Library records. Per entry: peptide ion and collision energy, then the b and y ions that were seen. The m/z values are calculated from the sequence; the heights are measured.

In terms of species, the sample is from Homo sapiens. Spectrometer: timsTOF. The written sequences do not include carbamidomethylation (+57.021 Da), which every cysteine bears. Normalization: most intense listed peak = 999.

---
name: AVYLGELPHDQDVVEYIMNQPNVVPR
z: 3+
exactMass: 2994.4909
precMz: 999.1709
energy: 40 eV
msms:
- mz: 272.1717
  intensity: 806
  label: "y2+"
- mz: 334.1761
  intensity: 940
  label: "b3+"
- mz: 371.2401
  intensity: 596
  label: "y3+"
- mz: 447.2602
  intensity: 193
  label: "b4+"
- mz: 584.3188
  intensity: 999
  label: "y10++"
- mz: 584.3515
  intensity: 193
  label: "y5+"
- mz: 633.3243
  intensity: 252
  label: "b6+"
- mz: 669.8199
  intensity: 814
  label: "b12++"
- mz: 681.4042
  intensity: 756
  label: "y6+"
- mz: 719.3541
  intensity: 470
  label: "b13++"
- mz: 746.4083
  intensity: 470
  label: "b7+"
- mz: 768.8883
  intensity: 546
  label: "b14++"
- mz: 809.4628
  intensity: 890
  label: "y7+"
- mz: 833.4096
  intensity: 940
  label: "b15++"
- mz: 914.9412
  intensity: 487
  label: "b16++"
- mz: 923.5057
  intensity: 579
  label: "y8+"
- mz: 980.5200
  intensity: 395
  label: "b9+"
- mz: 1054.5463
  intensity: 529
  label: "y9+"
- mz: 1094.0250
  intensity: 630
  label: "b19++"
- mz: 1125.5522
  intensity: 462
  label: "y19++"
- mz: 1158.0543
  intensity: 101
  label: "b20++"
- mz: 1167.6302
  intensity: 269
  label: "y10+"

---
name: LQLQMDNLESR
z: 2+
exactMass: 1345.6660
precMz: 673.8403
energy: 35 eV
msms:
- mz: 391.1936
  intensity: 415
  label: "y3+"
- mz: 614.3331
  intensity: 570
  label: "b5+"
- mz: 618.3206
  intensity: 302
  label: "y5+"
- mz: 733.3475
  intensity: 281
  label: "y6+"
- mz: 864.3880
  intensity: 999
  label: "y7+"
- mz: 992.4466
  intensity: 253
  label: "y8+"
- mz: 1105.5306
  intensity: 380
  label: "y9+"

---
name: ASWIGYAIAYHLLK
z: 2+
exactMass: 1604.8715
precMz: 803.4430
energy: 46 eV
msms:
- mz: 260.1969
  intensity: 695
  label: "y2+"
- mz: 345.1557
  intensity: 390
  label: "b3+"
- mz: 373.2809
  intensity: 828
  label: "y3+"
- mz: 510.3398
  intensity: 877
  label: "y4+"
- mz: 673.4032
  intensity: 353
  label: "y5+"
- mz: 744.4403
  intensity: 670
  label: "y6+"
- mz: 749.3617
  intensity: 292
  label: "b7+"
- mz: 928.5615
  intensity: 597
  label: "y8+"
- mz: 1148.6462
  intensity: 999
  label: "y10+"
- mz: 1261.7303
  intensity: 231
  label: "y11+"

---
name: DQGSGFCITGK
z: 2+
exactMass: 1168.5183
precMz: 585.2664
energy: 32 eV
msms:
- mz: 244.0928
  intensity: 649
  label: "b2+"
- mz: 301.1143
  intensity: 238
  label: "b3+"
- mz: 305.1819
  intensity: 446
  label: "y3+"
- mz: 388.1463
  intensity: 218
  label: "b4+"
- mz: 418.2660
  intensity: 325
  label: "y4+"
- mz: 445.1678
  intensity: 431
  label: "b5+"
- mz: 578.2966
  intensity: 289
  label: "y5+"
- mz: 592.2361
  intensity: 294
  label: "b6+"
- mz: 725.3651
  intensity: 340
  label: "y6+"
- mz: 752.2668
  intensity: 269
  label: "b7+"
- mz: 782.3865
  intensity: 999
  label: "y7+"
- mz: 869.4186
  intensity: 304
  label: "y8+"
- mz: 926.4400
  intensity: 340
  label: "y9+"
- mz: 1023.4200
  intensity: 426
  label: "b10+"

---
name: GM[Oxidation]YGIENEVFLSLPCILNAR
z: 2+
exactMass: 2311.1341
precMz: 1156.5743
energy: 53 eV
msms:
- mz: 205.0641
  intensity: 719
  label: "b2+"
- mz: 425.1489
  intensity: 663
  label: "b4+"
- mz: 473.2831
  intensity: 999
  label: "y4+"
- mz: 538.2330
  intensity: 384
  label: "b5+"
- mz: 746.3978
  intensity: 488
  label: "y6+"
- mz: 843.4506
  intensity: 304
  label: "y7+"
- mz: 910.3611
  intensity: 376
  label: "b8+"
- mz: 956.5346
  intensity: 360
  label: "y8+"
- mz: 1009.4295
  intensity: 280
  label: "b9+"
- mz: 1043.5667
  intensity: 376
  label: "y9+"
- mz: 1156.6506
  intensity: 192
  label: "y10+"
- mz: 1303.7191
  intensity: 120
  label: "y11+"
- mz: 1402.7875
  intensity: 360
  label: "y12+"

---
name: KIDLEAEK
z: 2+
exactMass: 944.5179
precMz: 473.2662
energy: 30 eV
msms:
- mz: 276.1554
  intensity: 224
  label: "y2+"
- mz: 347.1925
  intensity: 321
  label: "y3+"
- mz: 357.2133
  intensity: 234
  label: "b3+"
- mz: 470.2973
  intensity: 33
  label: "b4+"
- mz: 476.2351
  intensity: 625
  label: "y4+"
- mz: 589.3192
  intensity: 348
  label: "y5+"
- mz: 599.3399
  intensity: 411
  label: "b5+"
- mz: 670.3770
  intensity: 565
  label: "b6+"
- mz: 704.3461
  intensity: 999
  label: "y6+"
- mz: 799.4196
  intensity: 184
  label: "b7+"
- mz: 817.4302
  intensity: 368
  label: "y7+"

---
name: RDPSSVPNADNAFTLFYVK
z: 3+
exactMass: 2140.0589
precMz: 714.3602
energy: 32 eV
msms:
- mz: 409.2445
  intensity: 698
  label: "y3+"
- mz: 462.7303
  intensity: 512
  label: "b9++"
- mz: 543.2521
  intensity: 378
  label: "b5+"
- mz: 556.3130
  intensity: 999
  label: "y4+"
- mz: 612.7838
  intensity: 647
  label: "b12++"
- mz: 642.3206
  intensity: 640
  label: "b6+"
- mz: 669.3970
  intensity: 295
  label: "y5+"
- mz: 750.3801
  intensity: 794
  label: "y13++"
- mz: 770.4447
  intensity: 698
  label: "y6+"
- mz: 853.4163
  intensity: 141
  label: "b8+"
- mz: 917.5131
  intensity: 352
  label: "y7+"
- mz: 988.5502
  intensity: 256
  label: "y8+"
- mz: 1039.4803
  intensity: 403
  label: "b10+"

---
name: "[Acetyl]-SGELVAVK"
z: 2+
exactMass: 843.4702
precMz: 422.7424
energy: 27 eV
msms:
- mz: 246.1812
  intensity: 757
  label: "y2+"
- mz: 317.2183
  intensity: 726
  label: "y3+"
- mz: 416.2867
  intensity: 999
  label: "y4+"
- mz: 529.3708
  intensity: 679
  label: "y5+"
- mz: 715.4349
  intensity: 460
  label: "y7+"

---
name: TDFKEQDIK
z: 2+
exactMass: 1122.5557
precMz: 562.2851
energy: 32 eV
msms:
- mz: 260.1969
  intensity: 999
  label: "y2+"
- mz: 492.2453
  intensity: 140
  label: "b4+"
- mz: 503.2824
  intensity: 394
  label: "y4+"
- mz: 621.2878
  intensity: 416
  label: "b5+"
- mz: 632.3250
  intensity: 545
  label: "y5+"
- mz: 760.4199
  intensity: 691
  label: "y6+"
- mz: 864.3734
  intensity: 373
  label: "b7+"
- mz: 907.4883
  intensity: 324
  label: "y7+"
- mz: 1022.5153
  intensity: 243
  label: "y8+"

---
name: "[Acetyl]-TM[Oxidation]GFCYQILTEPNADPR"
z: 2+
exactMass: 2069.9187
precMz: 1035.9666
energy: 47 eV
msms:
- mz: 272.1717
  intensity: 755
  label: "y2+"
- mz: 387.1987
  intensity: 825
  label: "y3+"
- mz: 669.3315
  intensity: 767
  label: "y6+"
- mz: 798.3741
  intensity: 709
  label: "y7+"
- mz: 899.4218
  intensity: 999
  label: "y8+"
- mz: 1012.5058
  intensity: 360
  label: "y9+"
- mz: 1125.5898
  intensity: 569
  label: "y10+"
- mz: 1253.6484
  intensity: 720
  label: "y11+"